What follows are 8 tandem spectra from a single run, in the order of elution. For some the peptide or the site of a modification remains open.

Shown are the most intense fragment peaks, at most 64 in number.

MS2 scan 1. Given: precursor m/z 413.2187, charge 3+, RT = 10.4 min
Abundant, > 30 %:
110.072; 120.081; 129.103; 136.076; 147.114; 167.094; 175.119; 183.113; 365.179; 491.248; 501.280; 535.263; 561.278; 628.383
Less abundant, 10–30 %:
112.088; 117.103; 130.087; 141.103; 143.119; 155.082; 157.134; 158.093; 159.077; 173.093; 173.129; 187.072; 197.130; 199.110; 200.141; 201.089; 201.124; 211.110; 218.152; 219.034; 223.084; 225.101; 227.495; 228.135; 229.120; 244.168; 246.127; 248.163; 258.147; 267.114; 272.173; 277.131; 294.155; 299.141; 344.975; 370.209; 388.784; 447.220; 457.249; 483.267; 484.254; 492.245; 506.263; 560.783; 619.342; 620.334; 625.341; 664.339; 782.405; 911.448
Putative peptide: VQVEYKGE[+57.0215]TK
Reliability: favoured, 75%
Fragment assignments: y1-H2O at 129.103, y1-NH3 at 130.087, Imm-Y at 136.076, y1 at 147.114, a2 at 200.141, b2-NH3 at 211.110, b2 at 228.135, y4²⁺ at 246.127, y2 at 248.163, y7-H2O²⁺ at 447.220, y4 at 491.248, y9-H2O²⁺ at 560.783, y9-NH3²⁺ at 561.278, y5 at 619.342, y6 at 782.405, y7 at 911.448

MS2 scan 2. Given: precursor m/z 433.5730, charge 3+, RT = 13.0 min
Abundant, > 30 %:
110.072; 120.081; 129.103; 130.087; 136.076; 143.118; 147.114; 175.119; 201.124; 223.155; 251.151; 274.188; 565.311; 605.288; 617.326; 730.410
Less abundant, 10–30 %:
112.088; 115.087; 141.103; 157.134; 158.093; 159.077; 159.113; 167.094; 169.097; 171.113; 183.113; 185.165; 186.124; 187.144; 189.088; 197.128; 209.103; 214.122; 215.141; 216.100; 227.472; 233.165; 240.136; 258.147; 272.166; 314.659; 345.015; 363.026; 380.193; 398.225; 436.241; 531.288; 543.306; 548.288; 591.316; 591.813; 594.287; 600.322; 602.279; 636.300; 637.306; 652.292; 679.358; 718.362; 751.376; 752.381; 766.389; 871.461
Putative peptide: VNTLIRPD[+57.0215]GEK
Reliability: favoured, 70%
Fragment assignments: Imm-R-NH3 at 112.088, y1-H2O at 129.103, y1-NH3 at 130.087, y1 at 147.114, y3²⁺ at 167.094, a2 at 186.124, b2 at 214.122, y2-H2O at 258.147, y7²⁺ at 436.241, y9²⁺ at 543.306, y10-H2O²⁺ at 591.316, y10-NH3²⁺ at 591.813, y10²⁺ at 600.322, y5 at 602.279, y7 at 871.461

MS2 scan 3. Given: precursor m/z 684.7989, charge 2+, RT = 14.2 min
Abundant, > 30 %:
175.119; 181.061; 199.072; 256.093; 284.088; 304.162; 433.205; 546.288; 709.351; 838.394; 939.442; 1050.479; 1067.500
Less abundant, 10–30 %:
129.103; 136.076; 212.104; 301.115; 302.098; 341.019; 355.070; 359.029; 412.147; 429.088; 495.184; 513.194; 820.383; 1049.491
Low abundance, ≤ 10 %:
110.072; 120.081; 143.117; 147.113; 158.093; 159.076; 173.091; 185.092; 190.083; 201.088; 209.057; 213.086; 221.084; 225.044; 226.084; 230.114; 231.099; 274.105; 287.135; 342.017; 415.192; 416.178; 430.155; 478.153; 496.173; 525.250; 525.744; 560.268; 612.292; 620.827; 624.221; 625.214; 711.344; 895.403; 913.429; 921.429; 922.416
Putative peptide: [+57.0215]-EDQTEYLEER
Reliability: outside chance, 35%
Next best: ED[+57.0215]QTEYLEER (outside chance, 30%); E[+57.0215]DQTEYLEER (outside chance, 10%)
The fragments leave the site open.
Fragment assignments (top candidate): Imm-Y at 136.076, y1-NH3 at 158.093, a1 at 159.076, y1 at 175.119, int(QT-H2O) at 212.104, int(TE-H2O) at 213.086, int(QT) at 230.114, int(TE) at 231.099, a2 at 274.105, b2-H2O at 284.088, y2-NH3 at 287.135, b2 at 302.098, y2 at 304.162, b3-H2O at 412.147, y3-H2O at 415.192, y3-NH3 at 416.178, b3 at 430.155, y3 at 433.205, b4-H2O at 513.194, y8-H2O²⁺ at 525.250, y8-NH3²⁺ at 525.744, y4 at 546.288, y5 at 709.351, y6-H2O at 820.383, y6 at 838.394, y7-H2O at 921.429, y7-NH3 at 922.416, y7 at 939.442, y8-H2O at 1049.491, y8-NH3 at 1050.479, y8 at 1067.500

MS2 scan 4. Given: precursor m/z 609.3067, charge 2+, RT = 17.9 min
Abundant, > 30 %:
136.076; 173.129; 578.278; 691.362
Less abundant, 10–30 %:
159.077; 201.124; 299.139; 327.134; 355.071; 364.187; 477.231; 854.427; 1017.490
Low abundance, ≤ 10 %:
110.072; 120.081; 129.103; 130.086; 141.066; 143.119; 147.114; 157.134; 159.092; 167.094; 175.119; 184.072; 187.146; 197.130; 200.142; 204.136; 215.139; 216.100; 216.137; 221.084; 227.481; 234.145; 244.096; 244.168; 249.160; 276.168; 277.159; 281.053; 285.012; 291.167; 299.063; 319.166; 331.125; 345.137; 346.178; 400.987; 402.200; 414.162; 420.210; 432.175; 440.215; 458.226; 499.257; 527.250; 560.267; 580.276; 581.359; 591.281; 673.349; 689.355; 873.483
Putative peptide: SIYYITGE[+57.0215]SK
Reliability: favoured, 75%
Fragment assignments: y1-H2O at 129.103, y1-NH3 at 130.086, Imm-Y at 136.076, int(TG-H2O) at 141.066, y1 at 147.114, int(TG) at 159.077, a2 at 173.129, int(IT-CO) at 187.146, int(IT-H2O) at 197.130, b2 at 201.124, int(IT) at 215.139, y2-H2O at 216.137, y2 at 234.145, int(YY-CO) at 299.139, int(YY) at 327.134, int(GE[+57.0215]S) at 331.125, b3 at 364.187, y3-H2O at 402.200, y3 at 420.210, int(TGE[+57.0215]S) at 432.175, int(ITGE[+57.0215]) at 458.226, y4 at 477.231, a4 at 499.257, b4 at 527.250, y5-H2O at 560.267, y5 at 578.278, y6-H2O at 673.349, y6 at 691.362, y7 at 854.427, y8 at 1017.490

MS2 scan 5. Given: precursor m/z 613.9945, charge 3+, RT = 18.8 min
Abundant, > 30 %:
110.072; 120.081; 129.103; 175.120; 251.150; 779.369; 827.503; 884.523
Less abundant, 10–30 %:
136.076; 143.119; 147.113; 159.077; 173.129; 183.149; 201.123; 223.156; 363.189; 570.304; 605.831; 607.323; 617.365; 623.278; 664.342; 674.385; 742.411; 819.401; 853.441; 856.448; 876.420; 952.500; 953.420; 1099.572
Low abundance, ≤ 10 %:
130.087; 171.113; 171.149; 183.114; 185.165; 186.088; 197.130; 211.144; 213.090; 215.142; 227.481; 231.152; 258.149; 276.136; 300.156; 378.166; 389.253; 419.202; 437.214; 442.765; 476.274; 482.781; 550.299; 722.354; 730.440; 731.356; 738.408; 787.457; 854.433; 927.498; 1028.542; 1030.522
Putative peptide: HLE[+57.0215]INPDHPIVETLR
Reliability: probable, 85%
Modifications: carbamidomethylation on E3
Formula: C81H130N24O25
Calculated monoisotopic mass: 1838.9639 Da
Order taken from the database: H1-L2, P6-D7, V11-E12, T13-L14
Fragment assignments: Imm-H at 110.072, y1 at 175.120, a2 at 223.156, b2 at 251.150, y3 at 389.253, b3-H2O at 419.202, b3 at 437.214, y8²⁺ at 482.781, b4 at 550.299, y5 at 617.365, b5 at 664.342, y6 at 730.440, y7 at 827.503, b7 at 876.420

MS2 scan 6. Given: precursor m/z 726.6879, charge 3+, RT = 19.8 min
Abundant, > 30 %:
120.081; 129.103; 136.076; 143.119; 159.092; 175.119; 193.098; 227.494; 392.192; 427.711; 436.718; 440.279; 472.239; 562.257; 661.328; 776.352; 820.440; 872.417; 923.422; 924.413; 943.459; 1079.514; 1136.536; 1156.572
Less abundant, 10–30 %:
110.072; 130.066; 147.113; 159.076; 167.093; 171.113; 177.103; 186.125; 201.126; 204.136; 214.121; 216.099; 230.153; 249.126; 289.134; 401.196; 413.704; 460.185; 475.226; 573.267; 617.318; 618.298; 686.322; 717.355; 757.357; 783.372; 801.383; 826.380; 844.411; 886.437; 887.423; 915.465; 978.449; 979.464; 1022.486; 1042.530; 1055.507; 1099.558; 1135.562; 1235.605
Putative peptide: RGTGGVD[+57.0215]TAAVGGVFDVSNADR
Reliability: uncertain, 45%
Next best: [+57.0215]-RGTGGVDTAAVGGVFDVSNADR (outside chance, 25%)
The fragments leave the site open.
Fragment assignments (top candidate): Imm-F at 120.081, int(AV-CO) at 143.119, int(GT) at 159.076, int(AV) at 171.113, y1 at 175.119, int(GTG) at 216.099, b8-H2O²⁺ at 392.192, b8²⁺ at 401.196, b9-H2O²⁺ at 427.711, b9²⁺ at 436.718, b10²⁺ at 472.239, y4 at 475.226, y5 at 562.257, y12²⁺ at 618.298, y6 at 661.328, y7 at 776.352, b8-H2O at 783.372, b8 at 801.383, b9 at 872.417, a10 at 915.465, y8 at 923.422, b10 at 943.459, y9 at 1022.486, b11 at 1042.530, y10 at 1079.514, b12 at 1099.558, y11 at 1136.536, b13 at 1156.572, y12 at 1235.605

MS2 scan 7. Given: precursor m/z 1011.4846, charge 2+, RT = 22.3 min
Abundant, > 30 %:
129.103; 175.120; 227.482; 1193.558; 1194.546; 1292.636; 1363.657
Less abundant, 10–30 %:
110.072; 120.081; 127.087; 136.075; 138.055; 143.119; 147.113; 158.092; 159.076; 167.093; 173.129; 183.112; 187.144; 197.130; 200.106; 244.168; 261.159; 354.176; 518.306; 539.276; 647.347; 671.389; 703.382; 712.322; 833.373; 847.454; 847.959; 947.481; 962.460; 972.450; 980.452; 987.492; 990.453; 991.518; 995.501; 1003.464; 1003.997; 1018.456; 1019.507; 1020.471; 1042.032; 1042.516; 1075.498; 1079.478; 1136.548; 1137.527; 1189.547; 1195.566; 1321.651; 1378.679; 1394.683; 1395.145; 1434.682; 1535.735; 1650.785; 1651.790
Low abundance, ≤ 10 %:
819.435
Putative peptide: GTGGVDTAAVGGVFD[+57.0215]VSNADR
Reliability: outside chance, 35%
Next best: GTGGVDTAAVGGVFDVSNAD[+57.0215]R (outside chance, 35%)
The fragments leave the site open.
Fragment assignments (top candidate): Imm-F at 120.081, y1-NH3 at 158.092, b2 at 159.076, y1 at 175.120, b5-H2O at 354.176, b9-H2O at 712.322, y7 at 833.373, y8 at 980.452, b13 at 1042.516, y10 at 1136.548, y11 at 1193.558, y12 at 1292.636, y13 at 1363.657, y14 at 1434.682, y15 at 1535.735, y16 at 1650.785, y16 13C at 1651.790

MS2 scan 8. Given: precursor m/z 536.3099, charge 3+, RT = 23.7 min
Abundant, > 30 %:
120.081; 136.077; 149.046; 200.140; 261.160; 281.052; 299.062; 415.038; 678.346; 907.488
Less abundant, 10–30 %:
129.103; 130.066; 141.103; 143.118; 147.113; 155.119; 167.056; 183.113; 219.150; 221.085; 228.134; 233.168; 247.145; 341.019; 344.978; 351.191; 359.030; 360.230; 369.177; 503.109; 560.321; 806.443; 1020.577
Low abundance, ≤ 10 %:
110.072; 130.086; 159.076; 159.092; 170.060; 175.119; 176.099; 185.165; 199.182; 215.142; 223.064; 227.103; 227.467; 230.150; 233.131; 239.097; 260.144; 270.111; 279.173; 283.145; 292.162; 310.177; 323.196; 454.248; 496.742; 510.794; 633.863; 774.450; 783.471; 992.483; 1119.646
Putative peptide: NILFVITKPD[+57.0215]VYK
Reliability: favoured, 70%
Fragment assignments: Imm-F at 120.081, y1-H2O at 129.103, y1-NH3 at 130.086, Imm-Y at 136.077, y1 at 147.113, a2 at 200.140, b2 at 228.134, y2 at 310.177, int(LFV) at 360.230, int(PD[+57.0215]V) at 369.177, y7²⁺ at 454.248, y8²⁺ at 510.794, y9²⁺ at 560.321, y10²⁺ at 633.863, y5 at 678.346, b7-H2O at 783.471, y6 at 806.443, y7 at 907.488, y8 at 1020.577, y9 at 1119.646

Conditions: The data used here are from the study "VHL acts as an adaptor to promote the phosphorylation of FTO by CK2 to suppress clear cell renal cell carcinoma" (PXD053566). Organism(s): Homo sapiens. The study asks how loss of the VHL E3 ligase drives clear cell renal cell carcinoma, and proposes that VHL binds the m6A demethylase FTO and acts as an adaptor for CK2 phosphorylation of FTO. Two proteomics runs are deposited, likely from interaction or phosphorylation analysis of cultured cells. Protein digestion was performed with trypsin. Fragmentation: HCD; instrument: Q Exactive HF.